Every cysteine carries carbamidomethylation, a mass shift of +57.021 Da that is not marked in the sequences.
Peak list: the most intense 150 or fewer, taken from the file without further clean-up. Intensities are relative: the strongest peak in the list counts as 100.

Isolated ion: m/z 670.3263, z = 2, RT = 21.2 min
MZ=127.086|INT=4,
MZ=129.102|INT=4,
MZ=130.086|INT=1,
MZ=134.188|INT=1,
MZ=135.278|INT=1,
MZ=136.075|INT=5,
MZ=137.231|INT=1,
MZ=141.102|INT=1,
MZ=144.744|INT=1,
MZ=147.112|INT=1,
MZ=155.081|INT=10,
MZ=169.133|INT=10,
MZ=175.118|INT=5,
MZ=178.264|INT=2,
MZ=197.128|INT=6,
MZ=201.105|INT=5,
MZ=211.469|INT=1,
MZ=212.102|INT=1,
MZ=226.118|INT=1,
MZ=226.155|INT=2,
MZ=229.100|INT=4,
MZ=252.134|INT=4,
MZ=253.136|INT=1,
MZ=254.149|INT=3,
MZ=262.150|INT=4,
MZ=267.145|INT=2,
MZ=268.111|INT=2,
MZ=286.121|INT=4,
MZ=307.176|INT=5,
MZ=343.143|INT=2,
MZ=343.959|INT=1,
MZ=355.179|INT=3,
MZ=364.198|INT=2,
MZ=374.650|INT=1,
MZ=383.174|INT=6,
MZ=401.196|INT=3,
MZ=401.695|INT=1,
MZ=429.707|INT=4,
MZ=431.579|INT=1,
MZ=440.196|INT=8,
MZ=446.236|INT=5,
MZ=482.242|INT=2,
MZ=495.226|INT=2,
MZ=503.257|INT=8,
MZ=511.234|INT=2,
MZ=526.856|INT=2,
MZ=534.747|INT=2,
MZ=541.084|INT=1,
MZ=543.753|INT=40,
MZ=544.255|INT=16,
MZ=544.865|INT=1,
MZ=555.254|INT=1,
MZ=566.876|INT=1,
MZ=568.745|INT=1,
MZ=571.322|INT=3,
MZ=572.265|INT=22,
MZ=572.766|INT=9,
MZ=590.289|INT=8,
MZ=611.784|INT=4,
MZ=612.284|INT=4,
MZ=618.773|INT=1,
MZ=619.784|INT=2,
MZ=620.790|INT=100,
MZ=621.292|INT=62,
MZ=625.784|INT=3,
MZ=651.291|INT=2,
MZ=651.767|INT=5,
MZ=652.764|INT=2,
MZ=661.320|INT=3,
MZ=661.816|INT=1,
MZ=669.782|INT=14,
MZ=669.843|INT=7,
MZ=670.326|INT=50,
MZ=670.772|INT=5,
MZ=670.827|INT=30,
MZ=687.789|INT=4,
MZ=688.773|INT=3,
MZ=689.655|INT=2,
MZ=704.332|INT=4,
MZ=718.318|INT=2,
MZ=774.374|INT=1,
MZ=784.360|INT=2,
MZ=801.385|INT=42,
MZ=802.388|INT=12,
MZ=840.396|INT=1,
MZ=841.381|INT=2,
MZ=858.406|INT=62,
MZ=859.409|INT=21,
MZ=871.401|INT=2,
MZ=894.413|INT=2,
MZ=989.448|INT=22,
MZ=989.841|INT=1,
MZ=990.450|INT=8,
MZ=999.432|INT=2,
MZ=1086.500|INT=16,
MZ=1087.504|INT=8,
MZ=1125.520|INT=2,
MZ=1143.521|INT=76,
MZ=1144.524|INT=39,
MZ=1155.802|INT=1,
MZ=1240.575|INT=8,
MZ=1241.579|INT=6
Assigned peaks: y1 +R at 175.118; y2 +S at 262.150; y4 +PS at 446.236; y5 +G at 503.257; y6 +S at 590.289; y7 +N at 704.332; y8 +P at 801.385; y8++ at 401.196; y9 +G at 858.406; y9++ at 429.707; y10 +M at 989.448; y10++ at 495.226; y11 +P at 1086.500; y11++ at 543.753; y12 +G at 1143.521; y12++ at 572.265; y13 +P at 1240.575; y13++ at 620.790; b2 +VP at 197.128; b3 +G at 254.149; b5 +PM at 482.242; b10 at 894.413; y8-NH3 at 784.360; y9-H2O at 840.396; y9-NH3 at 841.381; y11-H2O++ at 534.747; y12-H2O at 1125.520; y13-H2O++ at 611.784; a2 at 169.133; a3 at 226.155; prec-H2O++ at 661.320; prec++ at 670.326; internal PG-CO at 127.086; internal PG at 155.081; internal PM-CO at 201.105; internal PN at 212.102; internal PM at 229.100; internal PGP at 252.134; internal GPM at 286.121; internal GPMG at 343.143; internal PGPM at 383.174; internal PGPMG at 440.196; internal PGP isotope at 253.136; y8++ isotope at 401.695; y11++ isotope at 544.255; y12++ isotope at 572.766; y13-H2O++ isotope at 612.284; y13++ isotope at 621.292; prec-H2O++ isotope at 661.816; prec++ isotope at 670.827; y8 isotope at 802.388; y9 isotope at 859.409; y10 isotope at 990.450; y11 isotope at 1087.504; y12 isotope at 1144.524; y13 isotope at 1241.579
Matches:
#1 VPGPMGPNSGPSSR (confidence 99%)
Modified residues: none
Elemental formula: C55H90N18O19S
Mass error: +2.2 ppm
Explained intensity: 88%

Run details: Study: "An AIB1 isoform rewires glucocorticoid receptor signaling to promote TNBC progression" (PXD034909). The sample was obtained from Homo sapiens. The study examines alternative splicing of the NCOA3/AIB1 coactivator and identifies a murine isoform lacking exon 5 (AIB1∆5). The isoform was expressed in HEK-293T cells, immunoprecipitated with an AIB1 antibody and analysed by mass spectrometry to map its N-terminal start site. Experimental condition: strain: HEK-293T; material: cells; genotype: transient overexpression of murine AIB1 exon 5 skipped isoform (AIB1∆5); time: 24 h after transfection; treatment: pull-down with anti-AIB1 antibody; extract: AIB1 immunoprecipitate. Proteolysis was carried out with trypsin. Setup: Orbitrap Fusion Lumos, HCD.